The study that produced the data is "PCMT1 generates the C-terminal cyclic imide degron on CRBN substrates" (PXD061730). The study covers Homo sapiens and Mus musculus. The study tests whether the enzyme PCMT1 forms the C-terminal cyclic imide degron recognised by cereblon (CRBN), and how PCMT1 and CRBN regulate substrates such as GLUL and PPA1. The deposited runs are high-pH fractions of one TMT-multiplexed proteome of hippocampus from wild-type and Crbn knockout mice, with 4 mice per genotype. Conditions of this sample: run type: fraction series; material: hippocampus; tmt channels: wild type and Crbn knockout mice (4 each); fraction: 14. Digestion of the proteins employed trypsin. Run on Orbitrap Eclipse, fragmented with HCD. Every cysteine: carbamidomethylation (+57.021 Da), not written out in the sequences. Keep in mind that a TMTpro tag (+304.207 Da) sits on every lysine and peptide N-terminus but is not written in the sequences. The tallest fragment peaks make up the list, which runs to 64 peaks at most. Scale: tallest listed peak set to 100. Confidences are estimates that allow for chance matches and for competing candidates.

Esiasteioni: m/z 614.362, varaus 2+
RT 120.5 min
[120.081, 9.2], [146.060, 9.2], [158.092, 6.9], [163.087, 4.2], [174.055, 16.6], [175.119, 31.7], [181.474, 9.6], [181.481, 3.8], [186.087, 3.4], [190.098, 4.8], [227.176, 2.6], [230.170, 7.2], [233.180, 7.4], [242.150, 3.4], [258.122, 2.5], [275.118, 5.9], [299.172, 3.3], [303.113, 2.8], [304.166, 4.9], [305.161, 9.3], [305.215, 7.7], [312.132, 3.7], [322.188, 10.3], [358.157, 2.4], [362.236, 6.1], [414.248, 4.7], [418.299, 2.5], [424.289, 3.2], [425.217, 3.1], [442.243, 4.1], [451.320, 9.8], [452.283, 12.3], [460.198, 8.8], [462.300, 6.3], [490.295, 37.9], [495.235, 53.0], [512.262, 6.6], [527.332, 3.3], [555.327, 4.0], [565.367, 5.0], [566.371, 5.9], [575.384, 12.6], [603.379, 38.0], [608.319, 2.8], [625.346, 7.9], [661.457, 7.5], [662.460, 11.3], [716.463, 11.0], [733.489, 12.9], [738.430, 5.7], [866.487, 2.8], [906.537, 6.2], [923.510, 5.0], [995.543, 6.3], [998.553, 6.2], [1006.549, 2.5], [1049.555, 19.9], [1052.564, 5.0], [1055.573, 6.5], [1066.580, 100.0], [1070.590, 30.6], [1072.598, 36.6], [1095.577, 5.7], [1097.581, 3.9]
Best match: GQILW[+3.9949]FR
Certainty: probable, 90%
Formula: C52[13C]7H91N13[15N]2O13
Theoretical neutral mass: 1226.7096 Da
Share of listed intensity explained: 39%
Backbone bonds with an ion: 6 of 6
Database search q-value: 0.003
Precursor neutral mass: 1226.709 Da
Order not fixed by the main ion series: none
Assigned peaks:
120.081 Imm-F
158.092 y1-NH3
175.119 y1
305.161 y2-NH3
305.215 cleaved tag
322.188 y2
362.236 b1
462.300 a2
490.295 b2
495.235 y3-NH3
512.262 y3
575.384 a3
603.379 b3
608.319 y4-NH3
625.346 y4
716.463 b4
738.430 y5
866.487 y6
906.537 b5